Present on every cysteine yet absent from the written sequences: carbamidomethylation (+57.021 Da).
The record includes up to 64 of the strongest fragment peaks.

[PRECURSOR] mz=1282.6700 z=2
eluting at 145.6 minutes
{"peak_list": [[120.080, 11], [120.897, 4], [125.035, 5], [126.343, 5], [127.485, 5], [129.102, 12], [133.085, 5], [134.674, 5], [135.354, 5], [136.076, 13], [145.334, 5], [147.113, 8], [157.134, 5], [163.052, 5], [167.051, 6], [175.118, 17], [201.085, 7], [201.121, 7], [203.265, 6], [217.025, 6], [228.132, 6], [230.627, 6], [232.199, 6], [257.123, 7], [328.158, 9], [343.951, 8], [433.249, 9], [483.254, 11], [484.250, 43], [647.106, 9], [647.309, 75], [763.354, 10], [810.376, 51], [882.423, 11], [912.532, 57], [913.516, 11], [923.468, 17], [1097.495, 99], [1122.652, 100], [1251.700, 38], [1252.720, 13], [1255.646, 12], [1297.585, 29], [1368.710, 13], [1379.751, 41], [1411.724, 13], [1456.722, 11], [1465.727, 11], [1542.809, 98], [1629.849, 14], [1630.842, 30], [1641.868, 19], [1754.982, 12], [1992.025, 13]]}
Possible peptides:
- (carb)-LAQQYYLVYQEPIPTAQLVQR	0.99
Mods: carbamylation on the N-terminus
Theoretical neutral mass: 2563.3435 Da
Cleavages seen: 11 of 20
Source protein: Proteasome subunit alpha type-2 (PSMA2, P25787)
Protein positions: 93-113
Organism: Homo sapiens
Neutral mass: 2563.325 Da
Annotated peaks: 129.102 -> a1; 136.076 -> imm. Y; 175.118 -> y1; 228.132 -> b2; 257.123 -> int QQ; 328.158 -> int AQQ; 484.250 -> b4; 647.309 -> b5; 810.376 -> b6; 912.532 -> y8; 923.468 -> b7; 1122.652 -> y10; 1251.700 -> y11; 1379.751 -> y12; 1542.809 -> y13; 1641.868 -> y14; 1754.982 -> y15

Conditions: Source species: Homo sapiens. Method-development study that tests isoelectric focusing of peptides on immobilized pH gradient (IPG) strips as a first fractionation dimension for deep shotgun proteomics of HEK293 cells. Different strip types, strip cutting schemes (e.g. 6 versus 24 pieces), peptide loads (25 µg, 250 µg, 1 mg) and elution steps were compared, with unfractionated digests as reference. Conditions of this sample: run type: fraction series; strain: HEK293; material: cells; dose: 1 mg peptide; fraction: 01. Proteolysis: trypsin. The data were collected using HCD fragmentation.